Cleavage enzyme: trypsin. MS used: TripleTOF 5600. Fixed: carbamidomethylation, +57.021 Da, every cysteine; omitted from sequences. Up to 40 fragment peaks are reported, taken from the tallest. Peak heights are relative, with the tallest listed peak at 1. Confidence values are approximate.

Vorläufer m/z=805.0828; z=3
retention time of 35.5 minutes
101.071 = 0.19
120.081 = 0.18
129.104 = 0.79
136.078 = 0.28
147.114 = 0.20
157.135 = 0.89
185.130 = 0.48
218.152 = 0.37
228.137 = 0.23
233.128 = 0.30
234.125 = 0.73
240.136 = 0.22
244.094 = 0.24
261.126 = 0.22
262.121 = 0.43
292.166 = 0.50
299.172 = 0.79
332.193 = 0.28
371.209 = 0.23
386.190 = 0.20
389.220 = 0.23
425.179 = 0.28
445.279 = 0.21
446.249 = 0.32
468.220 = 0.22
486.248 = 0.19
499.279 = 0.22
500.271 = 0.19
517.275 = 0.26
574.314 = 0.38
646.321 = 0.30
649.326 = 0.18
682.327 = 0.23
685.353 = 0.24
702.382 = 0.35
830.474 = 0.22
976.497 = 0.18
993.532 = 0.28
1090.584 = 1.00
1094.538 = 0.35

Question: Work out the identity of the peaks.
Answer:
101.07  Q immonium
120.08  F immonium
129.10  y1-H2O
136.08  Y immonium
147.11  y1
157.14  a2
185.13  b2
218.15  y2
228.14  internal IN
234.13  internal NF-CO
244.09  internal DQ
262.12  internal NF
292.17  internal YK
299.17  b3
332.19  y3
389.22  internal PYK
445.28  y4
517.28  internal PYKQ
574.31  y5
646.32  internal PYKQE
685.35  y6-NH3
702.38  y6
830.47  y7
976.50  y8-NH3
993.53  y8
1090.58  y9
1094.54  b9

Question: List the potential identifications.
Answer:
- AINFYKEIDQTPYKQEINAK, almost certain

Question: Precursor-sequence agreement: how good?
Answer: The deviation from the calculated m/z of 805.0848 is -2.5 ppm.

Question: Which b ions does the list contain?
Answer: b2, b3 and b9.

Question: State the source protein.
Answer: Aldehyde oxidase 1 (AOX1, P80456), residues 948 to 967.